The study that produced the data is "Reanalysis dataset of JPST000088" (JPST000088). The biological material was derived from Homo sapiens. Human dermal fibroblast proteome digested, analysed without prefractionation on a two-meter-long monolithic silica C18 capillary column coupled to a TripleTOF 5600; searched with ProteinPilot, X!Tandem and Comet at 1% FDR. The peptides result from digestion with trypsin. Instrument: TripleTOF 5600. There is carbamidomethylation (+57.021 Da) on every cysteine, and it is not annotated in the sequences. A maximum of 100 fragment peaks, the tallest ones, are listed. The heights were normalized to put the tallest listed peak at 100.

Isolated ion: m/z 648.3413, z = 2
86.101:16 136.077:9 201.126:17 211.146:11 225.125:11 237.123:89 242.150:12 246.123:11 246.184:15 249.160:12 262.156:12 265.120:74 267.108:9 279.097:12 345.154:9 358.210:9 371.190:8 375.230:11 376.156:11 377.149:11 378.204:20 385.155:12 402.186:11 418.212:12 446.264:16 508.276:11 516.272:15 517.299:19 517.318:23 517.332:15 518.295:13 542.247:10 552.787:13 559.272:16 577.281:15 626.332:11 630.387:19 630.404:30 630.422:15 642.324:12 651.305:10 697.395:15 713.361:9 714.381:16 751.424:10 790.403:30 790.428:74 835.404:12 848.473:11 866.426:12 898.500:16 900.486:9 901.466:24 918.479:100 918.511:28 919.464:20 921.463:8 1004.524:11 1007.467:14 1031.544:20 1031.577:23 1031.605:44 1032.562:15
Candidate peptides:
- TYIQCIAAISR 0.99
Molecular formula: C56H94N16O17S
Monoisotopic mass: 1294.6704 Da
Precursor mass error: -1.8 ppm
Cleavages seen: 7 of 10
From protein: Cullin-associated NEDD8-dissociated protein 1 (CAND1, Q86VP6)
Protein positions: 233-243
Organism: Homo sapiens
Measured neutral mass: 1294.668 Da
Order not fixed by the main ion series: T1-Y2, I9-R11
Fragment matches:
mz,ion
136.08,imm Y
201.13,IS internal
237.12,a_2+
242.15,IQ internal
265.12,b_2+
358.21,y_3-NH3+
375.23,y_3+
378.20,b_3+
446.26,y_4+
517.32,y_5+
630.39,y_6+
790.43,y_7+
900.49,y_8-H2O+
901.47,y_8-NH3+
918.48,y_8+
921.46,b_8+
1031.58,y_9+